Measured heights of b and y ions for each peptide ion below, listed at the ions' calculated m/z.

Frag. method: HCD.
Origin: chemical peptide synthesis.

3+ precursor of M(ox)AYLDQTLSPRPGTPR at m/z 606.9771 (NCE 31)
175.1190,12 <y1>
219.0798,25 <b2>
272.1717,3 <y2>
382.1431,21 <b3>
390.7274,3 <y7++>
434.2434,12 <y8++>
490.7854,4 <y9++>
541.3093,13 <y10++>
605.3386,41 <y11++>
662.8521,63 <y12++>
719.3940,86 <y13++>
800.9257,100 <y14++>
836.4443,19 <y15++>

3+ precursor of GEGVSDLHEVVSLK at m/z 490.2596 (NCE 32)
147.1128,31 <y1>
187.0713,52 <b2>
244.0928,19 <b3>
260.1969,10 <y2>
343.1612,2 <b4>
347.2289,18 <y3>
406.2372,28 <y7++>
446.2973,10 <y4>
462.7793,32 <y8++>
520.2928,18 <y9++>
545.3657,11 <y5>
563.8088,100 <y10++>
613.3430,14 <y11++>
641.8537,96 <y12++>
674.4083,26 <y6>
811.4672,27 <y7>
924.5513,8 <y8>
1039.5782,5 <y9>
1126.6102,11 <y10>

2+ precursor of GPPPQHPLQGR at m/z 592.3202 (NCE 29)
155.0815,52 <b2>
175.1190,3 <y1>
232.1404,3 <y2>
252.1343,14 <b3>
349.1870,1 <b4>
360.1990,3 <y3>
466.7567,9 <y8++>
477.2456,4 <b5>
515.2831,100 <y9++>
563.8094,17 <y10++>
570.3358,30 <y5>
614.3045,16 <b6>
707.3947,14 <y6>
824.4413,1 <b8>
835.4533,4 <y7>
932.5061,64 <y8>
952.4999,1 <b9>
1029.5588,86 <y9>

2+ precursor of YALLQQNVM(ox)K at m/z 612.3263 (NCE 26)
147.1128,13 <y1>
235.1077,99 <b2>
294.1482,20 <y2>
348.1918,92 <b3>
382.1920,10 <y6++>
393.2166,8 <y3>
438.7340,14 <y7++>
461.2758,16 <b4>
495.2761,46 <y8++>
507.2596,23 <y4>
530.7946,8 <y9++>
589.3344,8 <b5>
635.3181,42 <y5>
717.3930,5 <b6>
763.3767,100 <y6>
831.4359,2 <b7>
876.4608,89 <y7>
930.5043,4 <b8>
989.5448,54 <y8>
1060.5819,13 <y9>
1077.5398,4 <b9>

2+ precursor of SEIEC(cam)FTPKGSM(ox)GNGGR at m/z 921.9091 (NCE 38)
175.1190,11 <y1>
217.0819,100 <b2>
289.1619,5 <y3>
330.1660,38 <b3>
459.2086,27 <b4>
460.2263,18 <y5>
488.7351,11 <y10++>
619.2392,4 <b5>
751.3152,17 <y8>
976.4629,50 <y10>
1077.5106,15 <y11>
1224.5790,4 <y12>

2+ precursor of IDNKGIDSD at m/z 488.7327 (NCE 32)
134.0448,38 <y1>
221.0768,53 <y2>
229.1183,25 <b2>
336.1038,5 <y3>
343.1612,5 <b3>
471.2562,4 <b4>
528.2776,49 <b5>
634.3043,23 <y6>
641.3617,13 <b6>
748.3472,45 <y7>
756.3887,12 <b7>
863.3741,100 <y8>

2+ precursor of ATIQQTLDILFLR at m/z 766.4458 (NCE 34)
173.0921,16 <b2>
175.1190,74 <y1>
288.2030,23 <y2>
435.2714,21 <y3>
548.3555,20 <y4>
661.4396,51 <y5>
776.4665,25 <y6>
889.5505,72 <y7>
990.5983,95 <y8>
1118.6569,100 <y9>
1246.7155,25 <y10>

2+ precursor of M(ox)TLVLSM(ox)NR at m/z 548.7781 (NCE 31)
175.1190,5 <y1>
249.0903,74 <b2>
289.1619,4 <y2>
318.6603,1 <y5++>
362.1744,37 <b3>
436.1973,5 <y3>
461.2428,14 <b4>
523.2293,55 <y4>
636.3134,100 <y5>
735.3818,90 <y6>
848.4658,57 <y7>
949.5135,12 <y8>

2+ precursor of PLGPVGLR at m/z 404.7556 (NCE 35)
175.1190,25 <y1>
211.1441,18 <b2>
268.1656,10 <b3>
271.1765,5 <y5++>
345.2245,4 <y3>
444.2929,5 <y4>
541.3456,16 <y5>
598.3671,100 <y6>
711.4512,47 <y7>

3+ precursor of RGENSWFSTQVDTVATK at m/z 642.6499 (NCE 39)
147.1128,46 <y1>
248.1605,31 <y2>
319.1976,42 <y3>
365.6670,7 <b6++>
418.2660,14 <y4>
457.2154,25 <b4>
519.3137,20 <y5>
525.2773,4 <y10++>
544.2474,100 <b5>
597.2703,2 <b10++>
634.3406,30 <y6>
730.3267,74 <b6>
733.4091,29 <y7>
861.4677,9 <y8>
877.3951,25 <b7>
962.5153,6 <y9>
964.4272,8 <b8>
1049.5474,10 <y10>
1065.4749,2 <b9>
1193.5334,3 <b10>
1196.6157,3 <y11>

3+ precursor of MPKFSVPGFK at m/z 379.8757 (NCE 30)
147.1128,20 <y1>
224.6314,40 <y4++>
229.1005,1 <b2>
294.1812,21 <y2>
296.1516,1 <b5++>
351.2027,31 <y3>
357.1955,2 <b3>
448.2554,100 <y4>
455.2633,4 <y8++>
503.7896,6 <y9++>
547.3239,3 <y5>
591.2960,12 <b5>
634.3559,5 <y6>
690.3643,4 <b6>
781.4243,18 <y7>
909.5193,4 <y8>

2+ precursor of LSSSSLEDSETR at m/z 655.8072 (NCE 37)
175.1190,19 <y1>
201.1234,39 <b2>
276.1666,50 <y2>
288.1554,4 <b3>
375.1874,1 <b4>
405.2092,6 <y3>
425.2010,1 <y7++>
462.2195,1 <b5>
492.2412,83 <y4>
607.2682,70 <y5>
736.3108,100 <y6>
849.3948,63 <y7>
936.4269,72 <y8>
1023.4589,59 <y9>
1110.4910,81 <y10>
1197.5229,58 <y11>

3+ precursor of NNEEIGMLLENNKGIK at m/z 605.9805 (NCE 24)
147.1128,5 <y1>
229.0931,26 <b2>
317.2183,2 <y3>
358.1357,10 <b3>
458.2665,5 <y8++>
487.1783,4 <b4>
514.8086,10 <y9++>
559.3562,2 <y5>
580.3288,6 <y10++>
608.8395,100 <y11++>
665.3816,59 <y12++>
673.3992,3 <y6>
729.9029,63 <y13++>
794.4242,94 <y14++>
802.4418,8 <y7>
851.4456,20 <y15++>
915.5258,10 <y8>
1028.6099,2 <y9>
1216.6719,2 <y11>